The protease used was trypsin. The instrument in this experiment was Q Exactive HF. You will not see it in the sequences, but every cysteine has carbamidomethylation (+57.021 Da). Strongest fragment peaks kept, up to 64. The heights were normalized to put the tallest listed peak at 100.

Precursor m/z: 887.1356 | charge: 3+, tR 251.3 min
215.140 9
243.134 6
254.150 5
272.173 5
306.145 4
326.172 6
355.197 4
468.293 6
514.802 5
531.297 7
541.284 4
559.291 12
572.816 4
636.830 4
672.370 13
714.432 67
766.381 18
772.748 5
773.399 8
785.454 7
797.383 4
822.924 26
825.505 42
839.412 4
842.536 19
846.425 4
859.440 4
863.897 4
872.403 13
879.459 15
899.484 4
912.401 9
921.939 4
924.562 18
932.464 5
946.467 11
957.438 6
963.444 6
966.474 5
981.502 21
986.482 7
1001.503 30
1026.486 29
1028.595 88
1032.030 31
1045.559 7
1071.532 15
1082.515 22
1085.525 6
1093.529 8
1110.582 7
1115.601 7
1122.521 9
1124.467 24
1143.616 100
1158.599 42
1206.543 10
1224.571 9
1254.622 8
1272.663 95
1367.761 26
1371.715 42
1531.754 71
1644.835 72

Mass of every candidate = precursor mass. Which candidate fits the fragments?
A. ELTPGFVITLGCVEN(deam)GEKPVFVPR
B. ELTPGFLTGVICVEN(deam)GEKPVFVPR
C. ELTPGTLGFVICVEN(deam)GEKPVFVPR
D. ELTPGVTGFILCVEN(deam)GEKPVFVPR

The answer is D. Count the b and y ions that match: 14 for A, 17 for B, 16 for C and 19 for D.

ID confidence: 0.99
Fragment ions: 215.140 [a_2], 243.134 [b_2], 254.150 [internal PGV], 272.173 [y_2], 306.145 [internal TGF], 326.172 [b_3-H2O], 355.197 [internal EKP], 514.802 [y_9²⁺], 636.830 [y_11²⁺], 714.432 [y_6], 766.381 [y_13²⁺], 822.924 [y_14²⁺], 825.505 [y_7-NH3], 842.536 [y_7], 879.459 [y_15²⁺], 981.502 [y_17²⁺], 1028.595 [y_9], 1032.030 [y_18²⁺], 1071.532 [b_20²⁺], 1143.616 [y_10], 1158.599 [y_21²⁺], 1272.663 [y_11], 1371.715 [y_12], 1531.754 [y_13], 1644.835 [y_14]